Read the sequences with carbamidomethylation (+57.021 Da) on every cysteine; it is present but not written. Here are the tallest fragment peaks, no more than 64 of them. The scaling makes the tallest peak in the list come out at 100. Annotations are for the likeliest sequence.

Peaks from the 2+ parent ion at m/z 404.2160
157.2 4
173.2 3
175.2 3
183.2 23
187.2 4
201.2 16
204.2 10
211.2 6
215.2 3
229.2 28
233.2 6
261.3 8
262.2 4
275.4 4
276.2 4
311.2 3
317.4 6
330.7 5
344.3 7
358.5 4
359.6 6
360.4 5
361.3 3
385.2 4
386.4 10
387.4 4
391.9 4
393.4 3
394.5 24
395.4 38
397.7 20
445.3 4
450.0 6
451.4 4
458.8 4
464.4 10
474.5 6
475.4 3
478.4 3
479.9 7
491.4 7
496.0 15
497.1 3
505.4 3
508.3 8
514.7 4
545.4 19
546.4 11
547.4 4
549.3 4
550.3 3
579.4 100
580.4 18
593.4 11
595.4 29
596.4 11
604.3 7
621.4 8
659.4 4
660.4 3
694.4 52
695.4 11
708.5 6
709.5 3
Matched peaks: 204.2 y2; 317.4 y3; 464.4 y4; 579.4 y5; 694.4 y6; 229.2 b2; 344.3 b3; 491.4 b4; 604.3 b5; 187.2 y2-NH3; 211.2 b2-H2O; 201.2 a2; 395.4 precursor-H2O^2; 580.4 y5 iso1; 695.4 y6 iso1
Candidates: {"LDDFLGK": 0.98}
Modified residues: none
Calculated mass: 806.4174 Da
Cleavages seen: 5 of 6
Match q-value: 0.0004
Measured neutral mass: 806.417 Da

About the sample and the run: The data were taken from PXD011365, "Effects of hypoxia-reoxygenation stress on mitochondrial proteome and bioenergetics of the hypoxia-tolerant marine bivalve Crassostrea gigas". Sample organism: Magallana gigas. Sample details: material: gill mitochondria; extract: phosphoprotein-enriched mitochondrial proteins. Cleavage enzyme: trypsin. Fragments were measured at unit resolution, so match them within 0.5 m/z.